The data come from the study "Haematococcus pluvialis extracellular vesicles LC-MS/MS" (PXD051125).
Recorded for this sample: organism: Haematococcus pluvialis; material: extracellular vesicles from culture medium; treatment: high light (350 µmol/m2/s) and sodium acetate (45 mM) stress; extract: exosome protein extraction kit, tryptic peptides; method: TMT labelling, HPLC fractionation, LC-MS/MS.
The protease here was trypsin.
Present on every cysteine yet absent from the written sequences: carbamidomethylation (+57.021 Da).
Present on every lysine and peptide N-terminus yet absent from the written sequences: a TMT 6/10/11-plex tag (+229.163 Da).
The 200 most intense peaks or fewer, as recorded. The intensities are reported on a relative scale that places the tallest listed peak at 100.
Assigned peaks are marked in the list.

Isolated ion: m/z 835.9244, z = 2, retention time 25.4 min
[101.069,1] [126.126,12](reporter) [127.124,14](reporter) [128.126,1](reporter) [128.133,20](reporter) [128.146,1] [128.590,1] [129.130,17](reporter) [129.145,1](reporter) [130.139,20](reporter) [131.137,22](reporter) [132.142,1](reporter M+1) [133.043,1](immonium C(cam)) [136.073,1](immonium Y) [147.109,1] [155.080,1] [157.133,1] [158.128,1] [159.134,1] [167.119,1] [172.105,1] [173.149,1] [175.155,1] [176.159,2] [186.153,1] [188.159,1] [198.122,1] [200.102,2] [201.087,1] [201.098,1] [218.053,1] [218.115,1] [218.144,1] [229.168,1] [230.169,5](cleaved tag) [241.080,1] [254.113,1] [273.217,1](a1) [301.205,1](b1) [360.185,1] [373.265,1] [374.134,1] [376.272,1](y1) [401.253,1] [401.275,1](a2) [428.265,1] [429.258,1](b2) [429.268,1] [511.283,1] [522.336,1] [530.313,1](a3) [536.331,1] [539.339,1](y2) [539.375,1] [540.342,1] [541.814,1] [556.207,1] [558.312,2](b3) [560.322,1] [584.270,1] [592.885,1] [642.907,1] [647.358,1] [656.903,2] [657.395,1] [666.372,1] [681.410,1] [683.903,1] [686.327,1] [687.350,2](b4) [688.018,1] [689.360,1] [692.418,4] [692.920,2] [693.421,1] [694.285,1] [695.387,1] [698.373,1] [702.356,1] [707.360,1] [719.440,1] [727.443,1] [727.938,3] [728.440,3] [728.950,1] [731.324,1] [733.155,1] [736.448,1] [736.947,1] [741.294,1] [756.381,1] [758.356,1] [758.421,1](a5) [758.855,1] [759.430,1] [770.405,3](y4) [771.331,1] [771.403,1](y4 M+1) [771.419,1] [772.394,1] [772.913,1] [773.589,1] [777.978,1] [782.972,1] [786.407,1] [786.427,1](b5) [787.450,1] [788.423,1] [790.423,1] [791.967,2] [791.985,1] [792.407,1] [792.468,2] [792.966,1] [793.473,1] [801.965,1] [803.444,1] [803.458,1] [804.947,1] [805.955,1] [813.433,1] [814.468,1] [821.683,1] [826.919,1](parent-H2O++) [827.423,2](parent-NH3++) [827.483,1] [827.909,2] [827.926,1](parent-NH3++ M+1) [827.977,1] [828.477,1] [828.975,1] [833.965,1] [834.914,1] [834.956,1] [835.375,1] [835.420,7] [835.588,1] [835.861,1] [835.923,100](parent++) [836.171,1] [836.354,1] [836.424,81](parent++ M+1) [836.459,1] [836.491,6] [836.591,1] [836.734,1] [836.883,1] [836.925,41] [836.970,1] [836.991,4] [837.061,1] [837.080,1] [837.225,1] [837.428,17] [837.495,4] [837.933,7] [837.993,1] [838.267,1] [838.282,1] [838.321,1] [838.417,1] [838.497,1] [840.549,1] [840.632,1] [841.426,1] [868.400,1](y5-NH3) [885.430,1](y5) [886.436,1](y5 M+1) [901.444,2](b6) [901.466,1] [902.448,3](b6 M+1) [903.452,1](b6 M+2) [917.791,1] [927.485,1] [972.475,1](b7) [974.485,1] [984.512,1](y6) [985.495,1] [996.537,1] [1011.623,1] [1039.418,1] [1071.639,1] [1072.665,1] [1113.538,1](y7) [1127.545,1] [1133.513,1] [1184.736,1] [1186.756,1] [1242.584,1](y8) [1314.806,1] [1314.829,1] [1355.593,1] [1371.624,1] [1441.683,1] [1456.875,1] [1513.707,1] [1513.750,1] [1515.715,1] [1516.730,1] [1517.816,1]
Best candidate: AQEEVDACYK (confidence 99%)
Molecular formula: C66[13C]8H117N15[15N]2O24S; Theoretical neutral mass: 1669.8387 Da; Matched intensity: 66%; Protein match: Alpha-1,4 glucan phosphorylase (HaLaN_06173, A0A699Z5S4); Position in protein: 103-112; Stretches of unproven order: none